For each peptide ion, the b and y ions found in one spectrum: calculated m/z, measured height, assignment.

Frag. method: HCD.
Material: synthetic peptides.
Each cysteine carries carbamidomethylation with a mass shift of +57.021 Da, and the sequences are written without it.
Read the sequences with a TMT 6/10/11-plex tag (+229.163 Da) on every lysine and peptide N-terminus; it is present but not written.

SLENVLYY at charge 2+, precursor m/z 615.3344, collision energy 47
{673.3718, 1.000} (b4)
{559.3289, 0.480} (b3)
{430.2863, 0.150} (b2)
{772.4402, 0.140} (b5)
{317.2022, 0.120} (b1)
{182.0812, 0.050} (y1)
{345.1445, 0.020} (y2)
{885.5243, 0.010} (b6)

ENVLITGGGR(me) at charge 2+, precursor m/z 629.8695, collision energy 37
{685.4082, 1.000} (b4)
{572.3242, 0.880} (b3)
{359.2128, 0.640} (b1)
{473.2557, 0.620} (b2)
{687.4148, 0.510} (y7)
{900.5261, 0.480} (y9)
{189.1346, 0.470} (y1)
{798.4922, 0.450} (b5)
{574.3307, 0.370} (y6)
{461.2467, 0.320} (y5)
{360.1990, 0.190} (y4)
{786.4832, 0.160} (y8)
{899.5400, 0.140} (b6)
{1013.5829, 0.110} (b8)
{1070.6044, 0.110} (b9)
{956.5614, 0.060} (b7)
{246.1561, 0.050} (y2)
{303.1775, 0.040} (y3)

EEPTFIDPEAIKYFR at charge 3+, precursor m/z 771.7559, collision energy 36
{626.8662, 1.000} (y8(2+))
{1061.5353, 0.370} (b7)
{488.2554, 0.180} (b2)
{1252.7251, 0.100} (y8)
{513.8185, 0.090} (y6(2+))
{833.4243, 0.090} (b5)
{359.2128, 0.070} (b1)
{175.1190, 0.060} (y1)
{686.3558, 0.060} (b4)
{913.5061, 0.050} (y13(2+))
{946.5083, 0.030} (b6)
{1026.6298, 0.030} (y6)
{1367.7521, 0.030} (y9)
{842.5086, 0.020} (y4)
{1070.0743, 0.020} (b14(2+))
{485.2507, 0.010} (y3)
{585.3082, 0.010} (b3)
{684.3797, 0.010} (y9(2+))
{915.0085, 0.010} (b12(2+))
{955.5927, 0.010} (y5)
{1155.6724, 0.010} (y7)

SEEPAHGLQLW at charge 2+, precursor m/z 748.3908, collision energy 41
{743.3773, 1.000} (b5)
{469.2325, 0.690} (b7(2+))
{575.2874, 0.480} (b3)
{440.7217, 0.440} (b6(2+))
{672.3402, 0.220} (b4)
{446.2398, 0.160} (y3)
{205.0972, 0.060} (y1)
{525.7720, 0.060} (y9(2+))
{317.2022, 0.040} (b1)
{880.4362, 0.040} (b6)
{937.4577, 0.040} (b7)
{589.8038, 0.030} (b9(2+))
{318.1812, 0.020} (y2)

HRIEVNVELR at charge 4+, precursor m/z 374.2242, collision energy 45
{175.1190, 1.000} (y1)
{288.2030, 0.790} (y2)
{262.1688, 0.730} (b2(2+))
{383.2321, 0.710} (b4(2+))
{417.2456, 0.280} (y3)
{318.7108, 0.100} (b3(2+))
{489.7878, 0.080} (b6(2+))
{765.4569, 0.080} (b4)
{184.1182, 0.060} (b1(2+))
{523.3303, 0.050} (b2)
{255.8238, 0.040} (b4(3+))
{516.3140, 0.040} (y4)
{432.7663, 0.030} (b5(2+))
{636.4143, 0.020} (b3)

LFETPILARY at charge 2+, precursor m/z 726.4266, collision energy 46
{720.4130, 1.000} (b4)
{619.3653, 0.850} (b3)
{343.2543, 0.560} (b1)
{490.3227, 0.400} (b2)
{732.4403, 0.190} (y6)
{930.5498, 0.190} (b6)
{833.4880, 0.150} (y7)
{1109.5990, 0.110} (y9)
{338.1823, 0.090} (y2)
{522.3035, 0.080} (y4)
{409.2194, 0.070} (y3)
{817.4657, 0.070} (b5)
{962.5306, 0.060} (y8)
{635.3875, 0.050} (y5)
{182.0812, 0.020} (y1)
{1043.6338, 0.020} (b7)